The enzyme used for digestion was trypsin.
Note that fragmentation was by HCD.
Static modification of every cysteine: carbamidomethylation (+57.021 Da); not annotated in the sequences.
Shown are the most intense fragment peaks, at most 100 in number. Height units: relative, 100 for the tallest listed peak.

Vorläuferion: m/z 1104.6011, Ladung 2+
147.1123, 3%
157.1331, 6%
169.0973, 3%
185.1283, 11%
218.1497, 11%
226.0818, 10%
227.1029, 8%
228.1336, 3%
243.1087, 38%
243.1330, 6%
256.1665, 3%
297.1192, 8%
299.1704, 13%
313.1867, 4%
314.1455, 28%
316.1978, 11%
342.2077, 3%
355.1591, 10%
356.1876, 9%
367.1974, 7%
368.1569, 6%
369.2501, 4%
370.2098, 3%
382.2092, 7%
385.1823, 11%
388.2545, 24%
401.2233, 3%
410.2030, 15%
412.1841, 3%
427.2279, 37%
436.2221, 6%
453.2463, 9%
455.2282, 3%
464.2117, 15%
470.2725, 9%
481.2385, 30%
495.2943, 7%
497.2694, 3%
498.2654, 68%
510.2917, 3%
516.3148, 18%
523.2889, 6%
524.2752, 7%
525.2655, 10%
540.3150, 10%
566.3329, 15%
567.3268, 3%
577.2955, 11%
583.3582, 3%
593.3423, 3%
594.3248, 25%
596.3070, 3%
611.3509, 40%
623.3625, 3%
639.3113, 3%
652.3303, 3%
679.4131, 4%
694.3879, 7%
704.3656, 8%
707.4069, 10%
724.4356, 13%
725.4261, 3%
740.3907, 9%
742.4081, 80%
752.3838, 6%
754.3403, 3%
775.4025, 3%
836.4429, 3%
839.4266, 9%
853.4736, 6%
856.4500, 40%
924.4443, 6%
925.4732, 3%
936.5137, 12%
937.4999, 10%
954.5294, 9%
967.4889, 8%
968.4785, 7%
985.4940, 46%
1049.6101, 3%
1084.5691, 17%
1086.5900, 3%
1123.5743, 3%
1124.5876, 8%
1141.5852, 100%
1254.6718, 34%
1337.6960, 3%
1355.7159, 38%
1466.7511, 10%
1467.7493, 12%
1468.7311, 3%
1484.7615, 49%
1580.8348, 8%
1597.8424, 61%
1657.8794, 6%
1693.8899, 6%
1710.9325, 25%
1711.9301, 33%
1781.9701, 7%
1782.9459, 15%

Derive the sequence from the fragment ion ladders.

Taking the precursor at m/z 1104.6011 with its charge of 2+, we get a neutral mass of 2207.188 Da.

The y-ion series, read from the C-terminus, with a start of 19.018 (water plus a proton):
y1 147.1123: +128.0945 = K
y2 218.1497: +71.0374 = A
y4 388.2545: +170.1048 = maybe A + V, or G + L/I; order not shown
y5 516.3148: +128.0603 = Q
y7 742.4081: +226.0933 = maybe E + P; order not shown
y8 856.4500: +114.0419 = N
y9 985.4940: +129.0440 = E
y10 1084.5691: +99.0751 = V
y11 1141.5852: +57.0161 = G
y12 1254.6718: +113.0866 = L/I
y13 1355.7159: +101.0441 = T
y14 1484.7615: +129.0456 = E
y15 1597.8424: +113.0809 = L/I
y16 1710.9325: +113.0901 = L/I
y17 1781.9701: +71.0376 = A
The whole peptide (MH+) lies 426.22 above the last y ion, matching a gap (residues unknown)

b series (read from the N-terminus; start 1.007, a proton):
b2 185.1283: +184.1210 = maybe A + L/I; order not shown
b3 299.1704: +114.0421 = N
b4 427.2279: +128.0575 = Q
b5 498.2654: +71.0375 = A
b6 611.3509: +113.0855 = L/I
b7 724.4356: +113.0847 = L/I
b8 853.4736: +129.0380 = E
b9 954.5294: +101.0558 = T

What the steps support is (184.1210 Da)NQALLETLGVEN(226.0933 Da)Q(170.1048 Da)AK; they leave the rest open. L stands for leucine or isoleucine, which have the same mass.

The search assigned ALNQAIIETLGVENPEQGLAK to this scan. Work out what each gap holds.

The gap of 184.1210 is AL, calculated 184.121.
The gap of 226.0933 is PE, calculated 226.095.
The gap of 170.1048 is GL, calculated 170.106.
Whole peptide: calculated 2207.180 Da, measured 2207.188.

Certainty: 0.99
Peaks accounted for:
1141.5852 y11
742.4081 y7
498.2654 b5
1597.8424 y15
1484.7615 y14
985.4940 y9
611.3509 b6
856.4500 y8
1355.7159 y13
243.1087 internal NQ
427.2279 b4
1254.6718 y12
1711.9301 y16 iso1
481.2385 b5-NH3
314.1455 internal NQA
594.3248 b6-NH3
1710.9325 y16
388.2545 y4
516.3148 y5
1084.5691 y10
410.2030 b4-NH3
299.1704 b3
724.4356 b7
1467.7493 y14-NH3
936.5137 b9-H2O
185.1283 b2
218.1497 y2
525.2655 internal PEQGL
355.1591 internal PEQ
937.4999 b9-NH3
707.4069 b7-NH3
1466.7511 y14-H2O
954.5294 b9
470.2725 a5
839.4266 y8-NH3
227.1029 internal PE
967.4889 y9-H2O
1580.8348 y15-NH3
1781.9701 y17
968.4785 y9-NH3
157.1331 a2
853.4736 b8
1693.8899 y16-NH3
243.1330 internal IE
313.1867 internal QAI
583.3582 a6
596.3070 internal PEQGLA
147.1123 y1
228.1336 internal LN
412.1841 internal PEQG
370.2098 internal QGLA
1049.6101 b10-H2O
593.3423 b6-H2O
836.4429 b8-NH3
1337.6960 y13-H2O
1123.5743 y11-H2O